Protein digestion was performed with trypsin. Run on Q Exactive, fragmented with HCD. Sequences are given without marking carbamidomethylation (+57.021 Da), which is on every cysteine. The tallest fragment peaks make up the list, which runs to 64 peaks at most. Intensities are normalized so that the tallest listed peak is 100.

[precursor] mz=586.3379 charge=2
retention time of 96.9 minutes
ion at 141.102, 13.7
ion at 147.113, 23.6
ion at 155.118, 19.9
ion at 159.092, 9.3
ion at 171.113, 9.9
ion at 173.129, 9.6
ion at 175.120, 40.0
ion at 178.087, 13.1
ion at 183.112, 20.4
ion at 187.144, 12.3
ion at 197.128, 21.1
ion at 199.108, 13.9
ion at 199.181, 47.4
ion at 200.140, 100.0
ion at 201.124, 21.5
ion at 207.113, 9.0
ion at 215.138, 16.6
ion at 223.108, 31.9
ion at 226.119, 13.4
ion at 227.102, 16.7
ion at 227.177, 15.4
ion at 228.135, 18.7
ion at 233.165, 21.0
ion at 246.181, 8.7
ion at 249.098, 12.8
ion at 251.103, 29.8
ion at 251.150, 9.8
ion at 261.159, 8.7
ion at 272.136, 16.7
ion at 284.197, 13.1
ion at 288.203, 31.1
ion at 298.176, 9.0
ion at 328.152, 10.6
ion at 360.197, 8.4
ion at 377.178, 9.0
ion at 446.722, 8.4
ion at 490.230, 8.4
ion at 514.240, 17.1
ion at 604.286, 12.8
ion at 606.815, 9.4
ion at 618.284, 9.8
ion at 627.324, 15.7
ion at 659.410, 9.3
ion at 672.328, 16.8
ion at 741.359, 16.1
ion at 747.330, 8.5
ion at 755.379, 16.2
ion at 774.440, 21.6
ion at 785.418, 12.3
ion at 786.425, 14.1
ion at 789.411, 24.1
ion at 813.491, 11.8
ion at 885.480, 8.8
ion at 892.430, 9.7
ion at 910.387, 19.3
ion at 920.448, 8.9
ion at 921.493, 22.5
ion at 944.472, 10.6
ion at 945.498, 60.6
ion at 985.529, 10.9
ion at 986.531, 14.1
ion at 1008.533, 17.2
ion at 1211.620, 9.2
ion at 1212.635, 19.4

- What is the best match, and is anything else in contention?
  IIGVSGEIDIR
Estimated probability: 99%

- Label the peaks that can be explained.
  945.50  y9
199.18  a2
175.12  y1
288.20  y2
789.41  y7
227.18  b2
284.20  b3

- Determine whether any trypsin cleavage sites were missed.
  None.

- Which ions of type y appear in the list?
  y1, y2, y7 and y9.

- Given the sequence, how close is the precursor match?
  The computed m/z is 586.3377; the error is therefore +0.3 ppm.

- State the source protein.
  Similar to CG31653-PA, isoform CRA_a (Bltp3b, A6IFS5), residues 1195 to 1205.